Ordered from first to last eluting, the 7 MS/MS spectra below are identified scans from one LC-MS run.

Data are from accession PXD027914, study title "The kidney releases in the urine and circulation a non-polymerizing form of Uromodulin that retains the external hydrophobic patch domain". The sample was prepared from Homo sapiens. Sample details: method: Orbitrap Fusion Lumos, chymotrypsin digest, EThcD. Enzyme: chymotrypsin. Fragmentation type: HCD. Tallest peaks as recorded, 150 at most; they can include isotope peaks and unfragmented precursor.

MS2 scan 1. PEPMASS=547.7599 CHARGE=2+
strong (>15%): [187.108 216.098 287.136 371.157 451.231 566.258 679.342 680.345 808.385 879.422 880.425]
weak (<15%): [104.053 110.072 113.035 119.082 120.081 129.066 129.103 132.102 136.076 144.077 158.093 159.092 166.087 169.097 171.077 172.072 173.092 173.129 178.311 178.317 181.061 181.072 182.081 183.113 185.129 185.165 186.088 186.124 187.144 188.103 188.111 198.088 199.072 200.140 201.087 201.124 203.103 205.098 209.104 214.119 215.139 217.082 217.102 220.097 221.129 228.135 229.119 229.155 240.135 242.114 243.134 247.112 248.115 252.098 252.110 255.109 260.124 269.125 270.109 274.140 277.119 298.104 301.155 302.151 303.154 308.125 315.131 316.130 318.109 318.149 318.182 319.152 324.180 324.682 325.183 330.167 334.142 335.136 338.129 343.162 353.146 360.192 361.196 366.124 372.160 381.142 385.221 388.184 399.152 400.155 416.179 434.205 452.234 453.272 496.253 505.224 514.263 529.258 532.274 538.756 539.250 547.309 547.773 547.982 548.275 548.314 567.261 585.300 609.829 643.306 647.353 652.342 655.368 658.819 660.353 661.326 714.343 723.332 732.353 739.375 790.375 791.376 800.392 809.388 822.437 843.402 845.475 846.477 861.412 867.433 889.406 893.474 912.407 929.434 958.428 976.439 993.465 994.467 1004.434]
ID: TNAEIDREF
Confidence in the match: 0.99
Formula: C46H71N13O18
Backbone bonds with an ion: 8 of 8
Ions assigned: 120.081: F immonium; 158.093: int(NA-CO); 166.087: y1; 173.092: int(AE-CO); 186.088: int(NA); 188.103: a2; 198.088: b2-H2O; 199.072: b2-NH3; 201.087: int(AE); 201.124: int(ID-CO); 215.139: int(EI-CO); 216.098: b2; 217.102: b2 13C; 229.119: int(ID); 243.134: int(EI); 269.125: b3-H2O; 270.109: b3-NH3; 277.119: y2-H2O; 287.136: b3; 315.131: int(NAE); 385.221: int(IDR); 388.184: a4; 399.152: b4-NH3; 400.155: b4-NH3 13C; 416.179: b4; 434.205: y3-NH3; 451.231: y3; 452.234: y3 13C; 514.263: int(EIDR); 529.258: b5; 538.756: precursor-H2O²⁺; 539.250: precursor-NH3²⁺; 566.258: y4; 567.261: y4 13C; 661.326: y5-H2O; 679.342: y5; 680.345: y5 13C; 790.375: y6-H2O; 791.376: y6-H2O 13C; 800.392: b7; 808.385: y6; 809.388: y6 13C; 861.412: y7-H2O; 879.422: y7; 880.425: y7 13C; 912.407: b8-NH3; 929.434: b8; 976.439: y8-NH3; 993.465: y8; 994.467: y8 13C

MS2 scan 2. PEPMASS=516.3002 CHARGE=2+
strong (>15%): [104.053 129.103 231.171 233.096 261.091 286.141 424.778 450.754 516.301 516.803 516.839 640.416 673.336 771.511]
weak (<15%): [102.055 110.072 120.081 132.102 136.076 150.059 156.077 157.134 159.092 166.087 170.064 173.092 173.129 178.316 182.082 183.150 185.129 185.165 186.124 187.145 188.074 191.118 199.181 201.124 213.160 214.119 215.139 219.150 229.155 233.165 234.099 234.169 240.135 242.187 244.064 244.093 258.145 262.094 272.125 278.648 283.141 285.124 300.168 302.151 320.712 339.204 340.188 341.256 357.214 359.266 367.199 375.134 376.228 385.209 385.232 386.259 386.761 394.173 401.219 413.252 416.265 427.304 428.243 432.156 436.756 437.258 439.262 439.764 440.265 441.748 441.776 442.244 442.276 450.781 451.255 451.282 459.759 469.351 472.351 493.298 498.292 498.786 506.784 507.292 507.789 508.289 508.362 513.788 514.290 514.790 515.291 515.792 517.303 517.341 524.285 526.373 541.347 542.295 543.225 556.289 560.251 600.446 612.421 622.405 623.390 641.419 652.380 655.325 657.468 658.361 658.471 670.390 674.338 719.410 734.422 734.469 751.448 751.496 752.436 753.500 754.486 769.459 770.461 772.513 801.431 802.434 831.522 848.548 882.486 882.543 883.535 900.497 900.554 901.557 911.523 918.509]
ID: MENGKIKVL
Confidence in the match: 0.99
Formula: C45H82N12O13S
Backbone bonds with an ion: 8 of 8
Ions assigned: 102.055: E immonium; 104.053: M immonium; 132.102: y1; 186.124: int(GK); 213.160: y2-H2O; 231.171: y2; 233.096: a2; 234.099: a2 13C; 242.187: int(KI); 244.093: int(EN); 261.091: b2; 262.094: b2 13C; 300.168: int(NGK); 341.256: y3-H2O; 359.266: y3; 375.134: b3; 386.259: y7²⁺; 386.761: y7²⁺ 13C; 401.219: b7²⁺; 413.252: int(NGKI); 427.304: int(GKIK); 432.156: b4; 441.748: b8-H2O²⁺; 441.776: y8-H2O²⁺; 442.244: b8-NH3²⁺; 442.276: y8-H2O²⁺ 13C; 450.754: b8²⁺; 450.781: y8²⁺; 451.255: b8²⁺ 13C; 451.282: y8²⁺ 13C; 469.351: int(KIKV); 472.351: y4; 516.301: precursor²⁺; 516.803: precursor²⁺ 13C; 517.303: precursor²⁺ 13C2; 543.225: b5-NH3; 560.251: b5; 600.446: y5; 655.325: b6-H2O; 657.468: y6; 658.471: y6 13C; 673.336: b6; 674.338: b6 13C; 754.486: y7-NH3; 771.511: y7; 772.513: y7 13C; 801.431: b7; 802.434: b7 13C; 882.486: b8-H2O; 882.543: y8-H2O; 883.535: y8-NH3; 900.497: b8; 900.554: y8; 901.557: y8 13C

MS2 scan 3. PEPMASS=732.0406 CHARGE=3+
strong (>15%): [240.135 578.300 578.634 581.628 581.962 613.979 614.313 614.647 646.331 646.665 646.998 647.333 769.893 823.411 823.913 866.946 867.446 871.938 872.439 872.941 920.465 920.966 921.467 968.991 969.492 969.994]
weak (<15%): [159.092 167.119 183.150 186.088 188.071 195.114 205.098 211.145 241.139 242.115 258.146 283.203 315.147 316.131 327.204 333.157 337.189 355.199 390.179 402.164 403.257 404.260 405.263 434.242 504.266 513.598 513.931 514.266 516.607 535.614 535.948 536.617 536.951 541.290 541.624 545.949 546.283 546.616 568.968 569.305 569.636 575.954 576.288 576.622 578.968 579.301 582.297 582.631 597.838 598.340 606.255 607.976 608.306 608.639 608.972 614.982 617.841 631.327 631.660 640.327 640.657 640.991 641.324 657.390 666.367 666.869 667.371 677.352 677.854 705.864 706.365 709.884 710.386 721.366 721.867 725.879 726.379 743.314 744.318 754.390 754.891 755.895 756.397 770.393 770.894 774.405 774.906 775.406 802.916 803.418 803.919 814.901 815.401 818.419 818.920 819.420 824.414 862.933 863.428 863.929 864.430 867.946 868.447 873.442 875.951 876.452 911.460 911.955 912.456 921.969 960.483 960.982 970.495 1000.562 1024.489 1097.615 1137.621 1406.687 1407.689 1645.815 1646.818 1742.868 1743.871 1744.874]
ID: GSLPPPPAAPREPAIHSEGQW
Confidence in the match: 0.99
Formula: C99H148N28O29
Backbone bonds with an ion: 11 of 20
Ions assigned: 159.092: W immonium; 167.119: int(PP-CO); 183.150: int(LP-CO); 186.088: int(GQ); 195.114: int(PP); 205.098: y1; 211.145: int(LP); 240.135: b3-H2O; 241.139: b3-H2O 13C; 258.146: b3; 315.147: y2-H2O; 316.131: y2-NH3; 327.204: a4; 333.157: y2; 337.189: b4-H2O; 355.199: b4; 390.179: y3; 402.164: int(SEGQ); 434.242: b5-H2O; 606.255: y5; 646.331: y18³⁺; 646.665: y18³⁺ 13C; 646.998: y18³⁺ 13C2; 647.333: y18³⁺ 13C3; 743.314: y6; 744.318: y6 13C; 814.901: y15-NH3²⁺; 815.401: y15-NH3²⁺ 13C; 823.411: y15²⁺; 823.913: y15²⁺ 13C; 824.414: y15²⁺ 13C2; 862.933: y16-H2O²⁺; 863.428: y16-NH3²⁺; 863.929: y16-NH3²⁺ 13C; 864.430: y16-NH3²⁺ 13C2; 871.938: y16²⁺; 872.439: y16²⁺ 13C; 872.941: y16²⁺ 13C2; 873.442: y16²⁺ 13C3; 911.460: y17-H2O²⁺; 911.955: y17-NH3²⁺; 912.456: y17-NH3²⁺ 13C; 920.465: y17²⁺; 920.966: y17²⁺ 13C; 921.467: y17²⁺ 13C2; 921.969: y17²⁺ 13C3; 960.483: y18-NH3²⁺; 960.982: y18-NH3²⁺ 13C; 968.991: y18²⁺; 969.492: y18²⁺ 13C; 969.994: y18²⁺ 13C2; 970.495: y18²⁺ 13C3; 1024.489: y9; 1406.687: y12; 1407.689: y12 13C; 1645.815: y15; 1646.818: y15 13C; 1742.868: y16; 1743.871: y16 13C; 1744.874: y16 13C2

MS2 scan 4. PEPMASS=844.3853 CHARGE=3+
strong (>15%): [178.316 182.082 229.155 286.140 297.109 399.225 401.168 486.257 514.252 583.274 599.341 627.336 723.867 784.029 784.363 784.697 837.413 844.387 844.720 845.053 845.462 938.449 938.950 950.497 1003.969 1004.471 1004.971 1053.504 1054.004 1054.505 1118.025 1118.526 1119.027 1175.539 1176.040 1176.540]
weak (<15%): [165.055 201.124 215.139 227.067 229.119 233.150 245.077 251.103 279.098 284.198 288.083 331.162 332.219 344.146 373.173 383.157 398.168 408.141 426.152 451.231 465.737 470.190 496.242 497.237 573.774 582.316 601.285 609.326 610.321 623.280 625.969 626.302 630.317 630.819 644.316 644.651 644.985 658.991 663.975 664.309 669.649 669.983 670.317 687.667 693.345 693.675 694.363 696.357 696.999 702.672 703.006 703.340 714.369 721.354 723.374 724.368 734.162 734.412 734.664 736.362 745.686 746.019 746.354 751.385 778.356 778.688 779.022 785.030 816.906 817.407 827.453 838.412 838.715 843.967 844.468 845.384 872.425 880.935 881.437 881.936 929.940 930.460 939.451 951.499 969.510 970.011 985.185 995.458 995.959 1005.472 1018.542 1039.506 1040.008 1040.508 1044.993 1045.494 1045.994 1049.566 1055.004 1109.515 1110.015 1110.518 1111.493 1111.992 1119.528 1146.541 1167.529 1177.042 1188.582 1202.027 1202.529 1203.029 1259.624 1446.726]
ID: KSDQSRLDSELKNMQDMVEDY
Confidence in the match: 0.99
Formula: C103H167N29O41S2
Backbone bonds with an ion: 14 of 20
Ions assigned: 182.082: y1; 279.098: y2-H2O; 297.109: y2; 331.162: b3; 344.146: int(VED); 408.141: y3-H2O; 426.152: y3; 465.737: b8²⁺; 573.774: b10²⁺; 630.317: b11²⁺; 630.819: b11²⁺ 13C; 694.363: b12²⁺; 751.385: b13²⁺; 816.906: b14²⁺; 817.407: b14²⁺ 13C; 838.715: precursor-NH3³⁺; 844.387: precursor³⁺; 844.720: precursor³⁺ 13C; 845.053: precursor³⁺ 13C2; 845.384: precursor³⁺ 13C3; 872.425: b15-NH3²⁺; 880.935: b15²⁺; 881.437: b15²⁺ 13C; 881.936: b15²⁺ 13C2; 929.940: b16-NH3²⁺; 930.460: b8; 938.449: b16²⁺; 938.950: b16²⁺ 13C; 939.451: b16²⁺ 13C2; 995.458: b17-NH3²⁺; 995.959: b17-NH3²⁺ 13C; 1003.969: b17²⁺; 1004.471: b17²⁺ 13C; 1004.971: b17²⁺ 13C2; 1005.472: b17²⁺ 13C3; 1044.993: b18-NH3²⁺; 1045.494: b18-NH3²⁺ 13C; 1045.994: b18-NH3²⁺ 13C2; 1053.504: b18²⁺; 1054.004: b18²⁺ 13C; 1054.505: b18²⁺ 13C2; 1055.004: b18²⁺ 13C3; 1109.515: b19-NH3²⁺; 1110.015: b19-NH3²⁺ 13C; 1110.518: b19-NH3²⁺ 13C2; 1118.025: b19²⁺; 1118.526: b19²⁺ 13C; 1119.027: b19²⁺ 13C2; 1119.528: b19²⁺ 13C3; 1146.541: b10; 1175.539: b20²⁺; 1176.040: b20²⁺ 13C; 1176.540: b20²⁺ 13C2; 1177.042: b20²⁺ 13C3; 1202.027: y20²⁺; 1202.529: y20²⁺ 13C; 1203.029: y20²⁺ 13C2; 1259.624: b11

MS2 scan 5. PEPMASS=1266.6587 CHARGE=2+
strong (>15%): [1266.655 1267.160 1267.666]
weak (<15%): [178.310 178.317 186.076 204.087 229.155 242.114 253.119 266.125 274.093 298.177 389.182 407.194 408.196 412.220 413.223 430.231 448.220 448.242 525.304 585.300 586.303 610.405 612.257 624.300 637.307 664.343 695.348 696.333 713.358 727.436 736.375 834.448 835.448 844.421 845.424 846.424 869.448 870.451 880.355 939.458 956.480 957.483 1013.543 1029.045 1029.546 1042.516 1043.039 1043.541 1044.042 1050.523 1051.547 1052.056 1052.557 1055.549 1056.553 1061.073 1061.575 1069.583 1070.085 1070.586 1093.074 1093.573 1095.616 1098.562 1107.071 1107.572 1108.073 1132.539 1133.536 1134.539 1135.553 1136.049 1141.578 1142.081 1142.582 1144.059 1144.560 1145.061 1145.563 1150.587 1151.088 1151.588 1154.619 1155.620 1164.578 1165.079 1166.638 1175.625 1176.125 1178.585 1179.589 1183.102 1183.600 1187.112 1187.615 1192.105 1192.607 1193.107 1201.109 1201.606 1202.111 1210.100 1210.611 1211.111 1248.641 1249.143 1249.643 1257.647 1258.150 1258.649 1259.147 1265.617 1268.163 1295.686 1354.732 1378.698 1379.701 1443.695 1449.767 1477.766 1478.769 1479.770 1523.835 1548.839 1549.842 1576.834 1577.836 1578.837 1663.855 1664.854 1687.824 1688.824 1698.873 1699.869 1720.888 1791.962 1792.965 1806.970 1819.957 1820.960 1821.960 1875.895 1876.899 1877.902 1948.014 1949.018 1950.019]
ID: (pyro)-QAPDLRGISEQSLVVSGVQHQSTL
Confidence in the match: 0.99
Formula: C108H178N32O38
Backbone bonds with an ion: 17 of 23
Ions assigned: 266.125: int(QH); 430.231: y4-H2O; 448.242: y4; 585.300: y5; 586.303: y5 13C; 624.300: b12-H2O²⁺; 664.343: b6; 695.348: y6-H2O; 696.333: y6-NH3; 713.358: y6; 834.448: b8; 835.448: b8 13C; 869.448: y8; 870.451: y8 13C; 956.480: y9; 957.483: y9 13C; 1043.039: b20²⁺; 1043.541: b20²⁺ 13C; 1044.042: b20²⁺ 13C2; 1050.523: b10; 1055.549: y10; 1056.553: y10 13C; 1061.073: y20-NH3²⁺; 1061.575: y20-NH3²⁺ 13C; 1069.583: y20²⁺; 1070.085: y20²⁺ 13C; 1070.586: y20²⁺ 13C2; 1098.562: b21-NH3²⁺; 1107.071: b21²⁺; 1107.572: b21²⁺ 13C; 1108.073: b21²⁺ 13C2; 1141.578: b22-H2O²⁺; 1142.081: b22-NH3²⁺; 1142.582: b22-NH3²⁺ 13C; 1150.587: b22²⁺; 1151.088: b22²⁺ 13C; 1151.588: b22²⁺ 13C2; 1154.619: y11; 1155.620: y11 13C; 1175.625: y22²⁺; 1176.125: y22²⁺ 13C; 1178.585: b11; 1179.589: b11 13C; 1192.105: b23-H2O²⁺; 1192.607: b23-H2O²⁺ 13C; 1193.107: b23-H2O²⁺ 13C2; 1201.109: b23²⁺; 1201.606: b23²⁺ 13C; 1202.111: b23²⁺ 13C2; 1257.647: precursor-H2O²⁺; 1258.150: precursor-NH3²⁺; 1258.649: precursor-NH3²⁺ 13C; 1259.147: precursor-NH3²⁺ 13C2; 1266.655: precursor²⁺; 1267.160: precursor²⁺ 13C; 1267.666: precursor²⁺ 13C2; 1268.163: precursor²⁺ 13C3; 1354.732: y13; 1378.698: b13; 1379.701: b13 13C; 1449.767: a14; 1477.766: b14; 1478.769: b14 13C; 1479.770: b14 13C2; 1548.839: a15; 1549.842: a15 13C; 1576.834: b15; 1577.836: b15 13C; 1578.837: b15 13C2; 1663.855: b16; 1664.854: b16 13C; 1698.873: y16; 1699.869: y16 13C; 1720.888: b17; 1791.962: a18; 1792.965: a18 13C; 1819.957: b18; 1820.960: b18 13C; 1821.960: b18 13C2; 1948.014: b19; 1949.018: b19 13C; 1950.019: b19 13C2

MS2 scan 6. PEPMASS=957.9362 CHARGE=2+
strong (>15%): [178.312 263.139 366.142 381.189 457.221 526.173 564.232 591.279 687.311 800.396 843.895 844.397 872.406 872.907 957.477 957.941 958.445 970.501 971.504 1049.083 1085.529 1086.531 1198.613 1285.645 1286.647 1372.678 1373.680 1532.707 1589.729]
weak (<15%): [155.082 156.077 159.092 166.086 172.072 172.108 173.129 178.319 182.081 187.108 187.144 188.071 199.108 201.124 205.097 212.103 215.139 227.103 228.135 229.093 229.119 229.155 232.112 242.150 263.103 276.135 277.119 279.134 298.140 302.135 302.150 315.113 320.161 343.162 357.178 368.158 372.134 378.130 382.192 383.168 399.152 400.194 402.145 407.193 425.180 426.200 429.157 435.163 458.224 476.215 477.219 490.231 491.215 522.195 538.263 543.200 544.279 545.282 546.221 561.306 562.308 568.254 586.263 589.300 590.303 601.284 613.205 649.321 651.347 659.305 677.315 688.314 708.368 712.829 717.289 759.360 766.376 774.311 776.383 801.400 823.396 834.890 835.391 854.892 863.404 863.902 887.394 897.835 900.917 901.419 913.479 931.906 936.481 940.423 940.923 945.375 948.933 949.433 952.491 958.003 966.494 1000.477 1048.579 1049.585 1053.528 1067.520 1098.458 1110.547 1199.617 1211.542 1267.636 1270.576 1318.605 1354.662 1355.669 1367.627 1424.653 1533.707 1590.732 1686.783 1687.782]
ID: NGGPGC(cam)SSLDGLLTEHGPF
Confidence in the match: 0.99
Formula: C81H123N23O29S
Backbone bonds with an ion: 18 of 18
Ions assigned: 155.082: int(GP); 166.086: y1; 172.072: b2; 173.129: int(SL-CO); 187.144: int(LT-CO); 201.124: int(SL); 212.103: int(GGP); 215.139: int(LT); 229.093: b3; 229.119: int(LD); 263.139: y2; 302.150: y3-H2O; 315.113: int(PGC(cam)); 320.161: y3; 366.142: b5-NH3; 368.158: int(TEH); 372.134: int(GPGC(cam)); 383.168: b5; 402.145: int(PGC(cam)S); 425.180: int(TEHG); 457.221: y4; 458.224: y4 13C; 526.173: b6-NH3; 543.200: b6; 568.254: y5-H2O; 586.263: y5; 613.205: b7-NH3; 687.311: y6; 688.314: y6 13C; 800.396: y7; 801.400: y7 13C; 834.890: y16-H2O²⁺; 835.391: y16-H2O²⁺ 13C; 843.895: y16²⁺; 844.397: y16²⁺ 13C; 863.404: y17-H2O²⁺; 863.902: y17-H2O²⁺ 13C; 872.406: y17²⁺; 872.907: y17²⁺ 13C; 900.917: y18²⁺; 901.419: y18²⁺ 13C; 913.479: y8; 945.375: b10; 948.933: precursor-H2O²⁺; 949.433: precursor-H2O²⁺ 13C; 952.491: y9-H2O; 957.941: precursor²⁺; 958.445: precursor²⁺ 13C; 970.501: y9; 971.504: y9 13C; 1067.520: y10-H2O; 1085.529: y10; 1086.531: y10 13C; 1098.458: b12-NH3; 1198.613: y11; 1199.617: y11 13C; 1211.542: b13-NH3; 1267.636: y12-H2O; 1285.645: y12; 1286.647: y12 13C; 1354.662: y13-H2O; 1355.669: y13-H2O 13C; 1372.678: y13; 1373.680: y13 13C; 1532.707: y14; 1533.707: y14 13C; 1589.729: y15; 1590.732: y15 13C; 1686.783: y16; 1687.782: y16 13C

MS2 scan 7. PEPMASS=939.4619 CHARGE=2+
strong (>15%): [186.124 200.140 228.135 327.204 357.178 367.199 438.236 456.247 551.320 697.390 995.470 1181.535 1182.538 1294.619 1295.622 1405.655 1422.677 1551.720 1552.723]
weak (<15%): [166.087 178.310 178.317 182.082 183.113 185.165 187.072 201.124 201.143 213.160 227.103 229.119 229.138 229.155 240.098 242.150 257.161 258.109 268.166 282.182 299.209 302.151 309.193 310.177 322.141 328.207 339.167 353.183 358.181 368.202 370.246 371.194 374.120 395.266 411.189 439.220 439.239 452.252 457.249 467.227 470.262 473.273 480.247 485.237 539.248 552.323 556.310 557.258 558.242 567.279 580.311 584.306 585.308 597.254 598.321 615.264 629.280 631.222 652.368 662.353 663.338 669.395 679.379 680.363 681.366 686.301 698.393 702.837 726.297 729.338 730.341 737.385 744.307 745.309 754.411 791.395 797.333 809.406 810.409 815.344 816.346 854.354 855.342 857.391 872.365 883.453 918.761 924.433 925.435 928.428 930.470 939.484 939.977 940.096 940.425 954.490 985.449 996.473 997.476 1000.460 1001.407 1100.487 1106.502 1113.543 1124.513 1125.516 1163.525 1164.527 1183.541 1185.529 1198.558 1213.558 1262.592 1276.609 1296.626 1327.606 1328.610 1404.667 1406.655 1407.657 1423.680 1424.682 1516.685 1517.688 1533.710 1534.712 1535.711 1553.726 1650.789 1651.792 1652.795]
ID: NLVEQLGEADEELAGKY
Confidence in the match: 0.99
Formula: C81H128N20O31
Backbone bonds with an ion: 15 of 16
Ions assigned: 182.082: y1; 185.165: int(LV-CO); 186.124: int(GK); 187.072: int(GE); 200.140: a2; 201.124: int(VE-CO); 201.143: a2 13C; 213.160: int(LV); 228.135: b2; 229.119: int(VE); 229.138: b2 13C; 240.098: int(EQ-H2O); 242.150: int(QL); 257.161: int(AGK); 258.109: int(EQ); 299.209: a3; 309.193: b3-H2O; 310.177: y2; 327.204: b3; 328.207: b3 13C; 339.167: int(VEQ-H2O); 353.183: int(EQL-H2O); 357.178: int(VEQ); 358.181: int(VEQ) 13C; 367.199: y3; 368.202: y3 13C; 370.246: int(LAGK); 371.194: int(EQL); 374.120: int(DEE); 438.236: y4; 439.220: b4-NH3; 439.239: y4 13C; 456.247: b4; 457.249: b4 13C; 470.262: int(LVEQ); 551.320: y5; 552.323: y5 13C; 556.310: a5; 567.279: b5-NH3; 584.306: b5; 585.308: b5 13C; 662.353: y6-H2O; 663.338: y6-NH3; 669.395: a6; 679.379: b6-H2O; 680.363: y6; 681.366: y6 13C; 697.390: b6; 698.393: b6 13C; 702.837: y13-H2O²⁺; 737.385: b7-NH3; 754.411: b7; 791.395: y7-H2O; 809.406: y7; 810.409: y7 13C; 883.453: b8; 924.433: y8; 925.435: y8 13C; 954.490: b9; 995.470: y9; 996.473: y9 13C; 997.476: y9 13C2; 1106.502: y10-H2O; 1124.513: y10; 1125.516: y10 13C; 1163.525: y11-H2O; 1164.527: y11-H2O 13C; 1181.535: y11; 1182.538: y11 13C; 1183.541: y11 13C2; 1198.558: b11; 1276.609: y12-H2O; 1294.619: y12; 1295.622: y12 13C; 1296.626: y12 13C2; 1327.606: b12; 1328.610: b12 13C; 1404.667: y13-H2O; 1405.655: y13-NH3; 1406.655: y13-NH3 13C; 1407.657: y13-NH3 13C2; 1422.677: y13; 1423.680: y13 13C; 1424.682: y13 13C2; 1533.710: y14-H2O; 1534.712: y14-H2O 13C; 1535.711: y14-H2O 13C2; 1551.720: y14; 1552.723: y14 13C; 1553.726: y14 13C2; 1650.789: y15; 1651.792: y15 13C; 1652.795: y15 13C2